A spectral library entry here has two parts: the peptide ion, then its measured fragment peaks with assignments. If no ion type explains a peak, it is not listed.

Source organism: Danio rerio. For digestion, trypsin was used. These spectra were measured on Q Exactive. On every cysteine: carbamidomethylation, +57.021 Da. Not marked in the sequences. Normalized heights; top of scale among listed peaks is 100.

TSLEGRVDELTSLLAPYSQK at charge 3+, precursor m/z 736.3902
Peak: 161.092 / 10.20 "a2+";
Peak: 171.076 / 8.56 "b2-H2O+";
Peak: 173.128 / 25.66 "int. SL-CO";
Peak: 189.087 / 11.09 "b2+";
Peak: 199.180 / 12.66 "int. LL-CO";
Peak: 201.123 / 24.40 "int. SL";
Peak: 215.139 / 8.07 "int. LT";
Peak: 227.175 / 15.12 "int. LL";
Peak: 233.129 / 7.44 "int. PY-CO";
Peak: 258.144 / 7.22 "y2-NH3+";
Peak: 261.123 / 7.79 "int. PY";
Peak: 284.160 / 12.77 "b3-H2O+";
Peak: 311.663 / 8.07 "y5++";
Peak: 314.207 / 7.55 "int. SLL";
Peak: 348.155 / 8.29 "int. PYS";
Peak: 362.203 / 25.83 "y3+";
Peak: 476.213 / 8.16 "int. PYSQ";
Peak: 494.237 / 11.56 "b9++";
Peak: 525.267 / 7.51 "y4+";
Peak: 550.782 / 7.91 "b10++";
Peak: 604.310 / 9.05 "y5-H2O+";
Peak: 622.318 / 100.00 "y5+";
Peak: 635.818 / 9.58 "b12-H2O++";
Peak: 693.356 / 65.19 "y6+";
Peak: 806.440 / 45.83 "y7+";
Peak: 858.434 / 16.22 "b8+";
Peak: 919.525 / 9.86 "y8+";
Peak: 987.473 / 49.17 "b9+";
Peak: 1006.557 / 14.61 "y9+";
Peak: 1100.557 / 22.68 "b10+";
Peak: 1270.627 / 26.49 "b12-H2O+";
Peak: 1288.639 / 13.53 "b12+";
Peak: 1401.712 / 8.74 "b13+"
Match probability: 0.99

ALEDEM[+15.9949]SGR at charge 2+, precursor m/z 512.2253
Peak: 84.045 / 12.42 "imm. E-H2O";
Peak: 86.097 / 74.43 "imm. L/I";
Peak: 102.055 / 17.78 "imm. E";
Peak: 157.133 / 100.00 "a2+";
Peak: 175.119 / 39.75 "y1+";
Peak: 185.128 / 29.14 "b2+";
Peak: 319.174 / 15.94 "y3+";
Peak: 466.208 / 9.06 "y4+";
Peak: 595.253 / 13.56 "y5+";
Peak: 646.278 / 19.31 "y6-CH4SO+";
Peak: 710.276 / 24.60 "y6+";
Peak: 775.317 / 28.34 "y7-CH4SO+";
Peak: 839.315 / 20.62 "y7+"
Match probability: 0.99

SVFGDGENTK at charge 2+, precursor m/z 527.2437
Peak: 74.061 / 6.60 "imm. T";
Peak: 84.045 / 7.83 "imm. E-H2O";
Peak: 84.081 / 18.46 "imm. K-NH3";
Peak: 87.056 / 9.14 "imm. N";
Peak: 102.055 / 3.23 "imm. E";
Peak: 120.081 / 58.20 "imm. F";
Peak: 129.102 / 25.22 "y1-H2O+";
Peak: 130.086 / 7.95 "y1-NH3+";
Peak: 147.112 / 21.46 "y1+";
Peak: 159.113 / 100.00 "a2+";
Peak: 187.107 / 25.59 "b2+";
Peak: 248.160 / 3.00 "y2+";
Peak: 345.176 / 2.98 "y3-NH3+";
Peak: 362.203 / 9.02 "y3+";
Peak: 548.266 / 14.26 "y5+";
Peak: 720.313 / 28.10 "y7+";
Peak: 849.375 / 2.86 "y8-H2O+";
Peak: 867.381 / 25.24 "y8+"
Match probability: 0.90

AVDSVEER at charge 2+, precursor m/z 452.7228
Peak: 72.081 / 56.87 "imm. V";
Peak: 84.045 / 30.84 "imm. E-H2O";
Peak: 88.040 / 12.59 "imm. D";
Peak: 102.055 / 29.08 "imm. E";
Peak: 143.118 / 100.00 "a2+";
Peak: 171.113 / 25.35 "b2+";
Peak: 175.119 / 34.33 "y1+";
Peak: 258.145 / 61.86 "a3+";
Peak: 304.161 / 14.97 "y2+";
Peak: 619.305 / 22.17 "y5+";
Peak: 734.330 / 40.79 "y6+"
Match probability: 0.95

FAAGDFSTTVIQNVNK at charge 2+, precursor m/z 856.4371
Peak: 120.081 / 100.00 "imm. F";
Peak: 129.102 / 16.15 "y1-H2O+";
Peak: 130.086 / 7.32 "y1-NH3+";
Peak: 147.113 / 10.69 "y1+";
Peak: 173.129 / 10.59 "int. TV-CO";
Peak: 191.117 / 57.71 "a2+";
Peak: 201.123 / 18.18 "int. TV";
Peak: 214.117 / 7.45 "int. NV";
Peak: 219.112 / 81.10 "b2+";
Peak: 235.109 / 6.31 "int. FS";
Peak: 242.150 / 6.88 "int. IQ";
Peak: 244.092 / 31.15 "int. AGD";
Peak: 244.130 / 6.69 "y2-NH3+";
Peak: 261.155 / 28.52 "y2+";
Peak: 290.150 / 13.75 "b3+";
Peak: 315.129 / 13.68 "int. AAGD";
Peak: 356.193 / 7.14 "int. IQN";
Peak: 360.225 / 10.93 "y3+";
Peak: 391.159 / 8.72 "int. AGDF";
Peak: 444.188 / 9.90 "b5-H2O+";
Peak: 457.241 / 6.90 "y4-NH3+";
Peak: 462.197 / 20.07 "b5+";
Peak: 474.266 / 31.27 "y4+";
Peak: 585.299 / 18.01 "y5-NH3+";
Peak: 602.326 / 32.03 "y5+";
Peak: 715.410 / 47.41 "y6+";
Peak: 814.479 / 18.68 "y7+";
Peak: 915.524 / 26.73 "y8+";
Peak: 1016.572 / 27.10 "y9+";
Peak: 1103.604 / 37.79 "y10+";
Peak: 1250.670 / 19.32 "y11+";
Peak: 1365.699 / 6.46 "y12+";
Peak: 1366.695 / 6.59 "y12+ isotope";
Peak: 1422.715 / 13.26 "y13+";
Peak: 1423.722 / 14.95 "y13+ isotope";
Peak: 1493.757 / 7.79 "y14+"
Match probability: 0.99